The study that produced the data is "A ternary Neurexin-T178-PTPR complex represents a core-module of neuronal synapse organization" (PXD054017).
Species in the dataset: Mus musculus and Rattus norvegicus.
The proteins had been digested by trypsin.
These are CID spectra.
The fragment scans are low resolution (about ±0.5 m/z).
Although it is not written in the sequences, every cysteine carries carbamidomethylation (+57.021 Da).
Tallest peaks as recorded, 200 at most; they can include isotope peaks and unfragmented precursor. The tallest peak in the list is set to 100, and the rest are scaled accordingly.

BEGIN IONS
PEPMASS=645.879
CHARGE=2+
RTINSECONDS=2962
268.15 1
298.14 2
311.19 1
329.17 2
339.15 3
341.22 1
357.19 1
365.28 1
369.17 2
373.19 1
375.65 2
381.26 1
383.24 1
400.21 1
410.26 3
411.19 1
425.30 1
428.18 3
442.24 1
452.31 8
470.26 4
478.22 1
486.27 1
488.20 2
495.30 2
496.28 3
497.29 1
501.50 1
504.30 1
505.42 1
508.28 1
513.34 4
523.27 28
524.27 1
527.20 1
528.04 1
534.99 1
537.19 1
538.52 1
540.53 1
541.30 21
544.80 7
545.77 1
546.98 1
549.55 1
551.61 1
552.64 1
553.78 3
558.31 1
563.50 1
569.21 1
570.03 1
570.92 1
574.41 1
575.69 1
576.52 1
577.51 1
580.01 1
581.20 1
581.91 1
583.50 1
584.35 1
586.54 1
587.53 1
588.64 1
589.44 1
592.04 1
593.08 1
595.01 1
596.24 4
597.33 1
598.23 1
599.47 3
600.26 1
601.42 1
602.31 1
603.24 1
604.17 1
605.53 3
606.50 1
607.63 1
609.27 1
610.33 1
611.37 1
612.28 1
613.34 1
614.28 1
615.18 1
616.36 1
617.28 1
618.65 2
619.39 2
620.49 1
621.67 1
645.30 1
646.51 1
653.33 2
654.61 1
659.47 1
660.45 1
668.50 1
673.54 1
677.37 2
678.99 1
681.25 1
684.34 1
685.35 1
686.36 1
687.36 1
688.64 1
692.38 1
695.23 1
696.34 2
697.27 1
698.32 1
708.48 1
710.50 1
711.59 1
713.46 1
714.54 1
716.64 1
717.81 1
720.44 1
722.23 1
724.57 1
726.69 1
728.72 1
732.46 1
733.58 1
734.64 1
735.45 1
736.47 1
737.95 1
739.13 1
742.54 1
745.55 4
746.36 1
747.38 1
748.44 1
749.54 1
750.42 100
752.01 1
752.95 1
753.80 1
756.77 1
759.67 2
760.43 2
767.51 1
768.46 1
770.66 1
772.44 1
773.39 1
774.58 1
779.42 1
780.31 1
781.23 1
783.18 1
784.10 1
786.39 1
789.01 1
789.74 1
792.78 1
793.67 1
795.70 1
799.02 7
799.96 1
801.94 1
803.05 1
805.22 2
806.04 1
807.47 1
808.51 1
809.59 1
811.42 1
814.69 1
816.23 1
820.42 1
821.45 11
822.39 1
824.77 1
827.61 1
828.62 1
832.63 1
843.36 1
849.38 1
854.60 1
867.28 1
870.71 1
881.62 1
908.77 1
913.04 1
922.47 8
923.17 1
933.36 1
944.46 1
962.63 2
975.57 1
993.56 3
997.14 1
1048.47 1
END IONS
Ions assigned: y6 at 596.24, y7 at 653.33, y8 at 750.42, y9 at 821.45, y10 at 922.47, y11 at 993.56, y12(2+) at 553.78, b3 at 298.14, b4 at 369.17, b5 at 470.26, b6 at 541.30, y11-H2O(2+) at 488.20, y12-H2O(2+) at 544.80, b5-H2O at 452.31, b6-H2O at 523.27, a6 at 513.34, b6-H2O+i at 524.27, y6+i at 597.33, y9+i at 822.39
Call: ALLATAPGPGLGPR (0.99)
Mods: none; Formula: C58H99N17O16; Theoretical neutral mass: 1289.7456 Da; Bond coverage: 7 of 13; Protein: Peroxisomal ATPase PEX6 (Pex6, Q99LC9); Residues: 106-119; Organism: Mus musculus; Neutral mass: 1289.743 Da; Cleavage: one end was not made by the enzyme; Order taken from the database: A1-L2, P9-R14